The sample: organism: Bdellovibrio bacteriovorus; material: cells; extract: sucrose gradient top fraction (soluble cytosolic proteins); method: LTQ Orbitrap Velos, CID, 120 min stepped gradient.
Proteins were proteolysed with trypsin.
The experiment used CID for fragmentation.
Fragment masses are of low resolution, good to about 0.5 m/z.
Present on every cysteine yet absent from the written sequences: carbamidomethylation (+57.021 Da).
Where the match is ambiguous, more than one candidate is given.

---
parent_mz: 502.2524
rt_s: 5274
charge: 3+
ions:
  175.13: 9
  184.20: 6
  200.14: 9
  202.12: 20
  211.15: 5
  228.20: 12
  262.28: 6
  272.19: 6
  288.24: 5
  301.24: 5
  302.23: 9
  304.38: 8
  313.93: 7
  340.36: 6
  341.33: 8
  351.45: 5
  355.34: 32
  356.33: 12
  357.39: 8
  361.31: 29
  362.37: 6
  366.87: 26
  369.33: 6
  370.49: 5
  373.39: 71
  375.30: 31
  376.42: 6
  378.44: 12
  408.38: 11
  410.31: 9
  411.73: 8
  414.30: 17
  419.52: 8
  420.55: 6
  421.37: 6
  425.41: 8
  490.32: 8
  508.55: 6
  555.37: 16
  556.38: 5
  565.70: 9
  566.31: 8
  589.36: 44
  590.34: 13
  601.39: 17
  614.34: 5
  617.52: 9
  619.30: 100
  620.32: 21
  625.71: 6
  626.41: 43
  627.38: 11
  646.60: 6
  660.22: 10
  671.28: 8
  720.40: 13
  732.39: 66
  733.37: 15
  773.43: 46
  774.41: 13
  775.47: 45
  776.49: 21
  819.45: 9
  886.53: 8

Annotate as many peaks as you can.
175.13 (y1); 375.30 (y3); 490.32 (y4); 619.30 (y5); 732.39 (y6); 366.87 (y6++); 617.52 (y11++); 272.19 (b2); 555.37 (b5); 626.41 (b6); 313.93 (b6++); 773.43 (b7); 886.53 (b8); 565.70 (b10++); 378.44 (b7-H2O++); 414.30 (a4); 601.39 (b11++ or y5-H2O); 376.42 (y3 M+1); 556.38 (b5 M+1); 620.32 (y5 M+1); 627.38 (b6 M+1); 733.37 (y6 M+1); 774.41 (b7 M+1)

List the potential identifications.
DRIGLAM[Oxidation]IEDAER (confidence 99%)

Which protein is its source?
cysteine synthase (AZI85_15935, A0A150WTT7, Bdellovibrio bacteriovorus), residues 45 to 57 (not unique: other genes encoding it, 2).

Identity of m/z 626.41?
m/z 626.41, ion b6, the first 6 residues (DRIGLA), charge 1+.

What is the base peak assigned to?
The ion observed at m/z 619.30 is y5. It represents the last 5 residues (EDAER), charge 1+.

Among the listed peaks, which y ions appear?
y1, y3, y4, y5, y6 and y11.